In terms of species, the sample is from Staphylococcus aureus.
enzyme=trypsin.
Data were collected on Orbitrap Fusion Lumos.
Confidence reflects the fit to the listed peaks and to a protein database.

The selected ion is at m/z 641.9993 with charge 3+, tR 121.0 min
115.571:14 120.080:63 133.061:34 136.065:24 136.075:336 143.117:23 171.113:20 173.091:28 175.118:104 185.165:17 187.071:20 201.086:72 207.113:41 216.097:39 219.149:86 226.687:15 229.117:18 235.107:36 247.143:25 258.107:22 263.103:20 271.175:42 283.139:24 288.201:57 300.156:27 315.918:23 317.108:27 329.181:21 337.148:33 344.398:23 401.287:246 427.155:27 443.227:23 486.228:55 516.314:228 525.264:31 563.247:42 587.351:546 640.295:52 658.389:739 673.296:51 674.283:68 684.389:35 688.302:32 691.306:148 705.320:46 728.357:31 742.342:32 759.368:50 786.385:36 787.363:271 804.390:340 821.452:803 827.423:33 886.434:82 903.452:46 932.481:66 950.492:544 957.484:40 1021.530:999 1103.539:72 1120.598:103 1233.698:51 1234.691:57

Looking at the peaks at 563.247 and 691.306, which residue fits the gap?
Subtraction gives 128.059, which matches the residue mass of glutamine (Q) (128.059).

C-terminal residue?
Arginine (R)

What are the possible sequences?
VFDNSQLVAEYAADIIR
Estimated confidence: very strong

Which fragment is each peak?
  120.080 immonium F
  136.075 immonium Y
  143.117 int. VA-CO
  171.113 int. VA
  173.091 int. AE-CO
  175.118 y1
  187.071 int. AD
  201.086 int. AE
  207.113 int. YA-CO
  216.097 int. SQ
  219.149 a2
  229.117 int. DI
  235.107 int. YA
  247.143 b2
  258.107 int. AAD
  263.103 int. FD
  271.175 y2-NH3
  288.201 y2
  300.156 int. VAE
  317.108 int. DNS
  329.181 int. SQL
  401.287 y3
  443.227 int. NSQL
  516.314 y4
  563.247 b5
  587.351 y5
  658.389 y6
  673.296 b6-H2O
  674.283 b6-NH3
  691.306 b6
  786.385 b7-H2O
  787.363 b7-NH3
  804.390 b7
  821.452 y7
  886.434 b8-NH3
  903.452 b8
  932.481 y8-H2O
  950.492 y8
  1021.530 y9
  1103.539 b10
  1120.598 y10
  1233.698 y11
  1234.691 y11 iso1

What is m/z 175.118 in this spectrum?
m/z 175.118 is y1: the last residue (R), charge 1+.

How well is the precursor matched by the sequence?
m/z (calc) = 641.9985; error = +1.2 ppm.

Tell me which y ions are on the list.
y1, y2, y3, y4, y5, y6, y7, y8, y9, y10 and y11.

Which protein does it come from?
Glucosamine-6-phosphate isomerase (TMSFP482_17510, A0A5S9C4L5), residues 7 to 23 (other genes whose proteins hold it: 5).